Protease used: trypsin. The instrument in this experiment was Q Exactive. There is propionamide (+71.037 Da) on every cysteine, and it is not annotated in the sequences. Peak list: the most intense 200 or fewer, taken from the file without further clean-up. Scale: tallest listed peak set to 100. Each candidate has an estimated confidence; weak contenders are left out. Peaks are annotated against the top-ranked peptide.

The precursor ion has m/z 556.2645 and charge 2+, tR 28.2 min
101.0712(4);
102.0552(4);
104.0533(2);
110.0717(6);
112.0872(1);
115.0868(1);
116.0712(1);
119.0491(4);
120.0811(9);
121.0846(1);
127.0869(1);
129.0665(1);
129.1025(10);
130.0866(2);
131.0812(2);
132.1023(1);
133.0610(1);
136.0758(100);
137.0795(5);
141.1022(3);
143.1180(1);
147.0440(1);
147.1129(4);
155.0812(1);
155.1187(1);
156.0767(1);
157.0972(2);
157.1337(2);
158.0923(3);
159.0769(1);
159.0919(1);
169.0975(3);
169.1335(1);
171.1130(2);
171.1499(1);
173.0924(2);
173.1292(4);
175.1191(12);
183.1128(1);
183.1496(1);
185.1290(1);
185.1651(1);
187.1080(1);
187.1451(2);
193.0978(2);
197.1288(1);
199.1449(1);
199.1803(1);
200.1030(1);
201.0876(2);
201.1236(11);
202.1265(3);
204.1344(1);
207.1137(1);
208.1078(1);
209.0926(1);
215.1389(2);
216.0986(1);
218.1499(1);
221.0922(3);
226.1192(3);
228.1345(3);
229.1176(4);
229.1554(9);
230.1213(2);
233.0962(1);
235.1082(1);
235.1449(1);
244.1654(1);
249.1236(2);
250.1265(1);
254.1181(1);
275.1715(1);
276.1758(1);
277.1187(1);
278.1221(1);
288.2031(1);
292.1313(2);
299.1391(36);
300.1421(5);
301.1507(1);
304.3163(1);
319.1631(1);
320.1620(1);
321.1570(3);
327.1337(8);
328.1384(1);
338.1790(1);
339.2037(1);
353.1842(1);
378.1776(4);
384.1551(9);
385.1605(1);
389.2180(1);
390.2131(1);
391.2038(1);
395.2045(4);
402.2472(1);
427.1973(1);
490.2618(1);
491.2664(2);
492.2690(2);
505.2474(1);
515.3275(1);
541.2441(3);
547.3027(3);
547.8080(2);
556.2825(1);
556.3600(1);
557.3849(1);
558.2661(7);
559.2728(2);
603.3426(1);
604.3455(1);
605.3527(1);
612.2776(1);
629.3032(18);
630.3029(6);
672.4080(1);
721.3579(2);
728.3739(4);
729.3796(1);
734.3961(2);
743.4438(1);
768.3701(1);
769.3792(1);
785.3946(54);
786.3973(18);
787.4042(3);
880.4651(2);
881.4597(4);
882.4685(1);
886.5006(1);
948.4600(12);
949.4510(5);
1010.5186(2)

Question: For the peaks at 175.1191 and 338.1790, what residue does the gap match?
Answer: The residue matching the gap of 163.0599 is tyrosine (Y), residue mass 163.0633.

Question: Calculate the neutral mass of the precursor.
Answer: Taking the proton mass 1.00728 off the m/z and then multiplying by 2 gives 1110.514 Da.

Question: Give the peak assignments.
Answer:
* 175.1191 = y1+ +R
* 338.1790 = y2+ +Y
* 395.2045 = y3+ +G
* 558.2661 = y4+ +Y
* 629.3032 = y5+ +A
* 728.3739 = y6+ +V
* 785.3946 = y7+ +G
* 948.4600 = y8+ +Y
* 327.1337 = b2+ +YY
* 384.1551 = b3+ +G
* 158.0923 = y1-NH3+
* 321.1570 = y2-NH3+
* 378.1776 = y3-NH3+
* 541.2441 = y4-NH3+
* 612.2776 = y5-NH3+
* 768.3701 = y7-NH3+
* 299.1391 = a2+
* 129.1025 = int(GV-CO)
* 143.1180 = int(VA-CO)
* 157.0972 = int(GV)
* 171.1130 = int(VA)
* 193.0978 = int(YG-CO)
* 207.1137 = int(AY-CO)
* 221.0922 = int(YG)
* 228.1345 = int(GVA)
* 235.1082 = int(AY)
* 292.1313 = int(AYG)
* 320.1620 = int(YGV)
* 112.0872 = imm(R-NH3)
* 136.0758 = imm(Y)
* 137.0795 = imm(Y) M+1
* 300.1421 = a2+ M+1
* 328.1384 = b2+ M+1
* 385.1605 = b3+ M+1
* 559.2728 = y4+ M+1
* 630.3029 = y5+ M+1
* 729.3796 = y6+ M+1
* 769.3792 = y7-NH3+ M+1
* 786.3973 = y7+ M+1
* 787.4042 = y7+ M+2

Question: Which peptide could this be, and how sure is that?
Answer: YYGVAYGYR (high)

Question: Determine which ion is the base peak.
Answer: mz=136.0758; ion=imm(Y); description=the immonium ion of tyrosine

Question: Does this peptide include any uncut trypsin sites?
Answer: None were missed.